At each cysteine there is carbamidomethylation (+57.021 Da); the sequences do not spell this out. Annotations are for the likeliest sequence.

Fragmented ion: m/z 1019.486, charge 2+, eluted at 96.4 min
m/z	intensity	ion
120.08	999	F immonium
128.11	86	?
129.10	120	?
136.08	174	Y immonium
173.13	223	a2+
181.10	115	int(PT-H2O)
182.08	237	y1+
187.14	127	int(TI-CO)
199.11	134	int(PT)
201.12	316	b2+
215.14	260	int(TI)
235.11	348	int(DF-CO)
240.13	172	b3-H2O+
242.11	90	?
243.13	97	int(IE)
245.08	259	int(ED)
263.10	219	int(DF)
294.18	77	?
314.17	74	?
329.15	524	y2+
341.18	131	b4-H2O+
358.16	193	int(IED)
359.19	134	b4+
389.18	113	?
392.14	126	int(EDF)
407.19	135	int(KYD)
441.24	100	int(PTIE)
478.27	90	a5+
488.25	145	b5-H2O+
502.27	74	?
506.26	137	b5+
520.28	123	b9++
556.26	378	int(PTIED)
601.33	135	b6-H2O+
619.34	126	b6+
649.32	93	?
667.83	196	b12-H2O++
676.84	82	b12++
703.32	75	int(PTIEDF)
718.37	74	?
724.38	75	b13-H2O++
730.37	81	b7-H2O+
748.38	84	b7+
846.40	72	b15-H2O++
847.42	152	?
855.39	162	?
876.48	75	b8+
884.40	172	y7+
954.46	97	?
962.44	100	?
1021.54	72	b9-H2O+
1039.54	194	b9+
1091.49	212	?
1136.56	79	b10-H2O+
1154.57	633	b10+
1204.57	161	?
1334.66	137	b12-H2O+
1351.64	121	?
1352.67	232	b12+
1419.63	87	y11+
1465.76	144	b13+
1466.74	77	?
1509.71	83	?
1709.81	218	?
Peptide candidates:
1. VTGTFIEKYDPTIEDFY | 99%
Mods: none | Molecular formula: C96H136N18O31 | Monoisotopic mass: 2036.9619 Da | Bonds covered: 12 of 16 | Stretches of unproven order: V1-T2, G3-T4, P11-T12, E14-D15

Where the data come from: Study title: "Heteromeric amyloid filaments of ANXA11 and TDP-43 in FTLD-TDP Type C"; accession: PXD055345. The sample originates from Homo sapiens. The sample: material: prefrontal cortex, sarkosyl-insoluble filament extract; clinical group: FTLD-TDP type C; extract: sarkosyl-insoluble, chymotrypsin digest; fraction: 4. The digest was prepared with chymotrypsin. Instrument: Q Exactive Plus, HCD.